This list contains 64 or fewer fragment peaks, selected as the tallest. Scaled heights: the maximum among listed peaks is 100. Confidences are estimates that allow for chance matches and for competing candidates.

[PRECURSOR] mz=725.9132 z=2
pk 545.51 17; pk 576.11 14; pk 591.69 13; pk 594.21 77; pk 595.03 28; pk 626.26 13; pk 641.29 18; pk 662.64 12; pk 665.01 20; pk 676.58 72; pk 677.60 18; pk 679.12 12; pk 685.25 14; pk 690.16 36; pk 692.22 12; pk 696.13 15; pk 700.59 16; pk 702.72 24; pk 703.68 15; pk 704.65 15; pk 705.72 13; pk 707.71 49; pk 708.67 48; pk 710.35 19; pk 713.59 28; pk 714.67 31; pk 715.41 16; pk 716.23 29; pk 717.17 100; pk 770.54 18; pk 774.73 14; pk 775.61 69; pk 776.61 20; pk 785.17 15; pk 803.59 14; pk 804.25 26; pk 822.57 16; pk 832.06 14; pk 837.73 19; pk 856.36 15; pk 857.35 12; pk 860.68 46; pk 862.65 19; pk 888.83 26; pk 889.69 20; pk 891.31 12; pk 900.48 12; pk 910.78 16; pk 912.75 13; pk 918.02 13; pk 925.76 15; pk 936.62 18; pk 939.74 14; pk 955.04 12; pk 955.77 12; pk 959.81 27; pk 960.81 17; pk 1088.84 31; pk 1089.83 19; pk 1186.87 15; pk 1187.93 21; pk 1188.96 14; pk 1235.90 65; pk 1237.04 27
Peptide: SKFEALVSSLIEK 0.99
Modified residues: none
Molecular formula: C66H111N15O21
Explained intensity: 34%
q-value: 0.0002
Protein match: Uncharacterized protein (SELMODRAFT_168287, D8R6D5)
Location: 308-320
Organism: Selaginella moellendorffii
Observed mass: 1449.812 Da
Order not shown by the fragments: S1-K2, S9-K13
Marked peaks:
pk 545.51 17 <b5-H2O>; pk 576.11 14 <unknown>; pk 591.69 13 <unknown>; pk 594.21 77 <unknown>; pk 595.03 28 <unknown>; pk 626.26 13 <unknown>; pk 641.29 18 <unknown>; pk 662.64 12 <unknown>; pk 665.01 20 <unknown>; pk 676.58 72 <y6>; pk 677.60 18 <y6 13C>; pk 679.12 12 <unknown>; pk 685.25 14 <unknown>; pk 690.16 36 <unknown>; pk 692.22 12 <unknown>; pk 696.13 15 <unknown>; pk 700.59 16 <unknown>; pk 702.72 24 <unknown>; pk 703.68 15 <unknown>; pk 704.65 15 <unknown>; pk 705.72 13 <unknown>; pk 707.71 49 <unknown>; pk 708.67 48 <unknown>; pk 710.35 19 <unknown>; pk 713.59 28 <unknown>; pk 714.67 31 <unknown>; pk 715.41 16 <unknown>; pk 716.23 29 <unknown>; pk 717.17 100 <p-H2O++>; pk 770.54 18 <unknown>; pk 774.73 14 <unknown>; pk 775.61 69 <y7>; pk 776.61 20 <y7 13C>; pk 785.17 15 <unknown>; pk 803.59 14 <unknown>; pk 804.25 26 <unknown>; pk 822.57 16 <unknown>; pk 832.06 14 <unknown>; pk 837.73 19 <unknown>; pk 856.36 15 <unknown>; pk 857.35 12 <unknown>; pk 860.68 46 <unknown>; pk 862.65 19 <b8>; pk 888.83 26 <y8>; pk 889.69 20 <unknown>; pk 891.31 12 <unknown>; pk 900.48 12 <unknown>; pk 910.78 16 <unknown>; pk 912.75 13 <unknown>; pk 918.02 13 <unknown>; pk 925.76 15 <unknown>; pk 936.62 18 <unknown>; pk 939.74 14 <unknown>; pk 955.04 12 <unknown>; pk 955.77 12 <unknown>; pk 959.81 27 <y9>; pk 960.81 17 <y9 13C>; pk 1088.84 31 <y10>; pk 1089.83 19 <y10 13C>; pk 1186.87 15 <unknown>; pk 1187.93 21 <unknown>; pk 1188.96 14 <unknown>; pk 1235.90 65 <y11>; pk 1237.04 27 <y11 13C>

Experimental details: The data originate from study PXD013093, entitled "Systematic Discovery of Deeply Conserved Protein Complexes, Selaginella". Sample organism: Selaginella moellendorffii. The sample: run type: fraction series; material: green tissue; extract: native protein extract, size exclusion chromatography; fraction: SEC fraction 04. Digestion enzyme: trypsin. MS used: Orbitrap Fusion Lumos. Fragment masses are of low resolution, good to about 0.5 m/z.